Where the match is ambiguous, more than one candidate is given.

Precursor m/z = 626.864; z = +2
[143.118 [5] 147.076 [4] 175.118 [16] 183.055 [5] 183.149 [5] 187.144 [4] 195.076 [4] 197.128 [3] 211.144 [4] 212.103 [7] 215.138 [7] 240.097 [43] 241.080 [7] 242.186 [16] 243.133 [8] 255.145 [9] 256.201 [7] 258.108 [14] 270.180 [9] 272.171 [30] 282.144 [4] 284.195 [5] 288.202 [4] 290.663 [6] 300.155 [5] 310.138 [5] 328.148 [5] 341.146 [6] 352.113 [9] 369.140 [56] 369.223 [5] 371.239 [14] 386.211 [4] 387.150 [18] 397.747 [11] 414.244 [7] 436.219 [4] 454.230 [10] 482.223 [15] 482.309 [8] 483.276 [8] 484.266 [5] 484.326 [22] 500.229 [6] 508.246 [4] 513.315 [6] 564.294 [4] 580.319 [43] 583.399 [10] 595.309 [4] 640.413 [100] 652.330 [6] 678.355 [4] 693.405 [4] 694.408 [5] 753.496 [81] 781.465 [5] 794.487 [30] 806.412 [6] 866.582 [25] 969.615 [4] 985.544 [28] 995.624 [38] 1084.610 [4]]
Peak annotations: 175.12: y1 +R, 272.17: y2 +P, 371.24: y3 +V, 484.33: y4 +L, 640.41: y6 +GV, 753.50: y7 +L, 866.58: y8 +I, 995.62: y9 +E, 258.11: b2 +Q(deam)Q, 387.15: b3 +E, 500.23: b4 +I, 255.15: y2-NH3, 240.10: b2-H2O, 241.08: b2-NH3, 369.14: b3-H2O, 482.22: b4-H2O, 595.31: b5-H2O, 652.33: b6-H2O, 197.13: internal VP, 215.14: internal EI-CO, 243.13: internal EI, 270.18: internal LGV, 284.20: internal ILG
Match: Q(deam)QEILGVLVPR
Confidence: confident
Chemical formula: C56H97N15O17; Calculated monoisotopic mass: 1251.7187 Da; Source protein: Telomere length regulation protein TEL2 homolog (TELO2, Q9Y4R8); Position in protein: 227-237; Organism: Homo sapiens; Neutral mass: 1251.713 Da; Residues the ladder does not order: Q1-Q2, G6-V7

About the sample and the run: The biological material was derived from Homo sapiens. A COFRADIC protocol is applied to enrich ubiquitinated peptides from a native human Jurkat cell lysate and map endogenous ubiquitination sites without tagged ubiquitin or remnant antibodies. A single lysate was processed and its COFRADIC fractions were analysed separately by LC-MS/MS. Protein amino groups acetylated, ubiquitin removed by USP2 catalytic core, freed lysine amines chemically tagged; ubiquitinated peptides isolated by COFRADIC fractionation; LC-MS/MS on Q Exactive. Conditions of this sample: run type: fraction series; strain: Jurkat; material: cell lysate; extract: ubiquitinated peptides (COFRADIC enrichment); method: Q Exactive. Cleavage enzyme: trypsin. Ions fragmented via HCD.